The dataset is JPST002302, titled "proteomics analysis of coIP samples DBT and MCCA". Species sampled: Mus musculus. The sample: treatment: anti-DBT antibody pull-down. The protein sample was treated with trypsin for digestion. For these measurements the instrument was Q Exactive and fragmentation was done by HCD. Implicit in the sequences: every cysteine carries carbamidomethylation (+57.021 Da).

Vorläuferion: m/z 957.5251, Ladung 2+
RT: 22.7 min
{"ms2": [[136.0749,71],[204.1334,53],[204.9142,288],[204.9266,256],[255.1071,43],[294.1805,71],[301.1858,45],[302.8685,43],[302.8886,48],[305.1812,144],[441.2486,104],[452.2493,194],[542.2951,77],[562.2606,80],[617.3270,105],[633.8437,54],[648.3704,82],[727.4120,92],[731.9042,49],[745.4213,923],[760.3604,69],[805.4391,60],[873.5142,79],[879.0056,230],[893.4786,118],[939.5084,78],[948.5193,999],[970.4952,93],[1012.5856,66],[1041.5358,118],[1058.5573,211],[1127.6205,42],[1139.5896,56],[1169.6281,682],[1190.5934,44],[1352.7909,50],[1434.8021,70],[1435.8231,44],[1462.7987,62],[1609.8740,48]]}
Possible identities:
  [Acetyl]-DRTFPTPIAKPPVFTGK	outside chance
Annotated peaks: y2 204.1334, internal PPV 294.1805, y3 305.1812, internal PPVF 441.2486, y4 452.2493, internal PPVFT 542.2951, b4 562.2606, b11^2 633.8437, y6 648.3704, y7-18 727.4120, b13^2 731.9042, y7 745.4213, b6 760.3604, b14^2 805.4391, y8 873.5142, y16^2 879.0056, prec-18^2 948.5193, b8 970.4952, b9 1041.5358, b10 1169.6281, y13 1352.7909, a13 1434.8021, b13 1462.7987, b14 1609.8740